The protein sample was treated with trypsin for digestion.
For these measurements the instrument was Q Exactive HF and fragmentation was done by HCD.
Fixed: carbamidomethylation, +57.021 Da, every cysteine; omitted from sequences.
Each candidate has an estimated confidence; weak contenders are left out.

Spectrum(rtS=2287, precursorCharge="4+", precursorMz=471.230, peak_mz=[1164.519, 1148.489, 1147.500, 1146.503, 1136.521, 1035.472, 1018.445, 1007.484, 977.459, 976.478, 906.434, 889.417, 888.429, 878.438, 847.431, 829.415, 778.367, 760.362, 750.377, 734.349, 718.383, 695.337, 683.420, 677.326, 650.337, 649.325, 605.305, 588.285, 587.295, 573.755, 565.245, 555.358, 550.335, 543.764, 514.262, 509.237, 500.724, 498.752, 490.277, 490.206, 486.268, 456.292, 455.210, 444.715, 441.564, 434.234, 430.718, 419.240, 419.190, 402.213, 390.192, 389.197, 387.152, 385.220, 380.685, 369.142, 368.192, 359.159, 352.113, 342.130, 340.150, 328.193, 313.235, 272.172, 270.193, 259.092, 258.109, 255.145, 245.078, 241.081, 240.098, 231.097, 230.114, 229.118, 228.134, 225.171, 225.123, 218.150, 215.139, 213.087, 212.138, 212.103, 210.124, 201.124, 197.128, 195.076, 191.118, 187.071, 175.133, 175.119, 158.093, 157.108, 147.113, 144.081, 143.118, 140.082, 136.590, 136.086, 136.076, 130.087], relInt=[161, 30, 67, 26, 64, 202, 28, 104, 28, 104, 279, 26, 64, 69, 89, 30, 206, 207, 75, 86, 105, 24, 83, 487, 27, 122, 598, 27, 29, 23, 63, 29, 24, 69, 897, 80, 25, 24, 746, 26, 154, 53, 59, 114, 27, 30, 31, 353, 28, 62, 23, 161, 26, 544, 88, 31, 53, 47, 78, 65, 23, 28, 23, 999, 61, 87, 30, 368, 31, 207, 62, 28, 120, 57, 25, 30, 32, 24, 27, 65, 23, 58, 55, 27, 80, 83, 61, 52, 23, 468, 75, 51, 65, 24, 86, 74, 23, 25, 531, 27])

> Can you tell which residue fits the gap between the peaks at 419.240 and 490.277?
Gap of 71.037 observed, consistent with residue mass 71.037 for alanine (A).

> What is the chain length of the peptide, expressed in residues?
It contains 15 residues.

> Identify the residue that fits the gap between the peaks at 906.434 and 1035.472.
A gap of 129.038 fits glutamate (E), residue mass 129.043.

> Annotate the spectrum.
175.119: y1 +R; 272.172: y2 +P; 136.590: y2²⁺; 419.240: y3 +F; 210.124: y3²⁺; 490.277: y4 +A; 605.305: y5 +D; 718.383: y6 +I; 847.431: y7 +E; 976.478: y8 +E; 270.193: b2 +RL; 385.220: b3 +D; 514.262: b4 +E; 677.326: b5 +Y; 778.367: b6 +T; 906.434: b7 +Q; 1035.472: b8 +E; 1164.519: b9 +E; 157.108: y1-H2O; 158.093: y1-NH3; 255.145: y2-NH3; 402.213: y3-NH3; 587.295: y5-H2O; 829.415: y7-H2O; 543.764: y9-H2O²⁺; 368.192: b3-NH3; 760.362: b6-H2O; 380.685: b6-H2O²⁺; 888.429: b7-H2O; 444.715: b7-H2O²⁺; 1018.445: b8-NH3; 509.237: b8-H2O²⁺; 1146.503: b9-H2O; 1147.500: b9-NH3; 573.755: b9-H2O²⁺; 486.268: a4; 750.377: a6; 878.438: a7; 1007.484: a8; 1136.521: a9; 187.071: internal-DA; 201.124: internal-LD-CO; 212.103: internal-TQ-H2O; 229.118: internal-LD; 230.114: internal-TQ; 231.097: internal-EE-CO; 240.098: internal-QE-H2O; 241.081: internal-EE-H2O; 245.078: internal-DE; 258.109: internal-QE; 259.092: internal-EE; 359.159: internal-TQE; 369.142: internal-QEE-H2O; 387.152: internal-QEE; 136.076: immonium Y

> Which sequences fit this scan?
1) RLDEYTQEEIDAFPR - 0.99

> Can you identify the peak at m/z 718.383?
The peak at m/z 718.383 is the ion y6, which here means the last 6 residues (IDAFPR), charge 1+.